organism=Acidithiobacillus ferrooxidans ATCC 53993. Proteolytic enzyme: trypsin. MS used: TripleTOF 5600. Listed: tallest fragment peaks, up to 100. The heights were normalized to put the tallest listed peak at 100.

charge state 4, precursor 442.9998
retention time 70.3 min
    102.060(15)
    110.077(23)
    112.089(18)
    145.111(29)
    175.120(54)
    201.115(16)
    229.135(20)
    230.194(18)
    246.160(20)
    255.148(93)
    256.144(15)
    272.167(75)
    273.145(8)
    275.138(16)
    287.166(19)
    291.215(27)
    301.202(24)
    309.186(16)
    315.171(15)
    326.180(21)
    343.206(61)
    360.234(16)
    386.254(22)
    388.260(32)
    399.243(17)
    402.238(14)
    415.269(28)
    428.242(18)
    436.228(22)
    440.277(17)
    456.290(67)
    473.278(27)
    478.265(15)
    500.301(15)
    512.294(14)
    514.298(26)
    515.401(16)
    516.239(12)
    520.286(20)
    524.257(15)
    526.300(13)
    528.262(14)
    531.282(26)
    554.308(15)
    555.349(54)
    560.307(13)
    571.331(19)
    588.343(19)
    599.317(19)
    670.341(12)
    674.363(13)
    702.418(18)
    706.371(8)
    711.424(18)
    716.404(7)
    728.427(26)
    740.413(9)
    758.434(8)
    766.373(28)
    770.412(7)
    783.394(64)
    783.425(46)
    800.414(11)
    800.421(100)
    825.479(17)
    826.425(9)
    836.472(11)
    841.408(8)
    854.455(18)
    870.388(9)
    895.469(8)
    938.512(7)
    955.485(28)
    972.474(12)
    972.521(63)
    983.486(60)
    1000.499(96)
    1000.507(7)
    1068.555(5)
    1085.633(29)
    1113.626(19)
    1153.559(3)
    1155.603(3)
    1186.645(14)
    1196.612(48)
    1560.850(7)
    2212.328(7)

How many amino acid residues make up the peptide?
Residues: 14.

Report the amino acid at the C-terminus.
Arginine, symbol R.

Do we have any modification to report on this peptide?
Yes. Modification entry: an iTRAQ 4-plex tag on the N-terminus.

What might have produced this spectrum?
(itraq4)-RRMPDAEITVIAPR
Posterior probability: 0.99

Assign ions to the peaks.
800.421 b5, 255.148 y2-NH3, 272.167 y2, 456.290 y4, 783.394 b5-NH3, 343.206 y3, 983.486 b7-NH3, 175.120 y1, 555.349 y5, 1196.612 b9-H2O, 436.228 b6++, 326.180 y3-NH3, 229.135 b4+++, 571.331 b3-NH3, 588.343 b3, 599.317 b9-NH3++, 854.455 b6-NH3, 440.277 b2-NH3, 740.413 b12-H2O++, 1000.507 b7